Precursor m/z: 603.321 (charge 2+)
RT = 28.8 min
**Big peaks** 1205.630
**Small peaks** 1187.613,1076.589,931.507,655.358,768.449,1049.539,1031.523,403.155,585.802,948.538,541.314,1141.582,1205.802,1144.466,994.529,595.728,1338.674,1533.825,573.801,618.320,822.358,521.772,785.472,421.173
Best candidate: EQYINNLRR 0.99
Theoretical neutral mass: 1204.6313 Da | Share of listed intensity explained: 83% | Precursor neutral mass: 1204.627 Da | Cleavage: one end was not made by the enzyme | Order taken from the database: I4-R8
Explained peaks: 403.16 -> b3-H2O, 421.17 -> b3, 541.31 -> y4-NH3, 655.36 -> y5-NH3, 768.45 -> y6-NH3, 785.47 -> y6, 931.51 -> y7-NH3, 948.54 -> y7, 1031.52 -> b8, 1076.59 -> y8, 1205.63 -> p

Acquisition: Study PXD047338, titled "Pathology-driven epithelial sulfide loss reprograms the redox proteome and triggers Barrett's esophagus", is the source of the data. The sample originates from Homo sapiens. Conditions of this sample: material: esophageal biopsy. Enzyme: trypsin. The instrument used was timsTOF Pro 2.